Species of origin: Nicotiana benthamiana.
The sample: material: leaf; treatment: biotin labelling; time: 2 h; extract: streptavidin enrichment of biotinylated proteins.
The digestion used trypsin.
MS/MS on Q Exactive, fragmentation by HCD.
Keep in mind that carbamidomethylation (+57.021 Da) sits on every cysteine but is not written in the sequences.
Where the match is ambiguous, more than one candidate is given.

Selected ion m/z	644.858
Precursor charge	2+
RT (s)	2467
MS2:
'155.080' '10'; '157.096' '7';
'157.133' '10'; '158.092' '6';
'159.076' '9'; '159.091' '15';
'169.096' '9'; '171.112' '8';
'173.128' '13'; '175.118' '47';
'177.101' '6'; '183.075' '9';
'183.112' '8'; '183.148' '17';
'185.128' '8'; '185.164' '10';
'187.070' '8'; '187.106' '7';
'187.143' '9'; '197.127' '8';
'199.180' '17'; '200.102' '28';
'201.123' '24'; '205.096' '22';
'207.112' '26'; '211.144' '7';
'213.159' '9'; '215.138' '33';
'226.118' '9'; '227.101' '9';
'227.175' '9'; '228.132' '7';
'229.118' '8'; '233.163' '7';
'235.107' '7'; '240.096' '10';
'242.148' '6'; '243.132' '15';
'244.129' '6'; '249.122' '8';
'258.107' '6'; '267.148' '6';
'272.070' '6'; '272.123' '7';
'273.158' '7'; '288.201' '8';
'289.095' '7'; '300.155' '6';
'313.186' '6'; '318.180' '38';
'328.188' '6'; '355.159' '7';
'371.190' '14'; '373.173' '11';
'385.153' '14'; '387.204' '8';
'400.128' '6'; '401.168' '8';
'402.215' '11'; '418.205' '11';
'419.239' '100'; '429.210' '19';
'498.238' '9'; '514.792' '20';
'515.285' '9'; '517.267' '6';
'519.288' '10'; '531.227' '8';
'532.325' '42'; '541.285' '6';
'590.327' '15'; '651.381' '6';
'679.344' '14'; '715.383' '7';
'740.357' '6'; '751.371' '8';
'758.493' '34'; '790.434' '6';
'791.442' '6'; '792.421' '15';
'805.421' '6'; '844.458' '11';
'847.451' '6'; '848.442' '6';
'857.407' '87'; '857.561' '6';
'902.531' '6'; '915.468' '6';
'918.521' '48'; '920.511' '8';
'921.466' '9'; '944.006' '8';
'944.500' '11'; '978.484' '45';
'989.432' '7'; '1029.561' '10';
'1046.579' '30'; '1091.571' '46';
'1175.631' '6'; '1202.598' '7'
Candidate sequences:
1) LEQCLLIPFR (confident)
PTMs: only the fixed ones | Backbone bonds with an ion: 7 of 9 | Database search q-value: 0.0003 | Neutral mass: 1287.701 Da
Marked peaks: 175.118 -> y1; 419.239 -> y3; 532.325 -> y4; 758.493 -> y6; 918.521 -> y7; 1046.579 -> y8; 1175.631 -> y9; 243.132 -> b2; 371.190 -> b3; 531.227 -> b4; 158.092 -> y1-17; 402.215 -> y3-17; 1029.561 -> y8-17; 515.285 -> y8-17^2+; 740.357 -> b6-17; 215.138 -> a2; 387.204 -> internal CLL
Likely co-fragmented peptide: AQLGEIFELDR, charge 2, m/z 645.84; its peaks: 200.102 -> b2; 313.186 -> b3; 679.344 -> y5; 792.421 -> y6; 921.466 -> y7; 978.484 -> y8; 1091.571 -> y9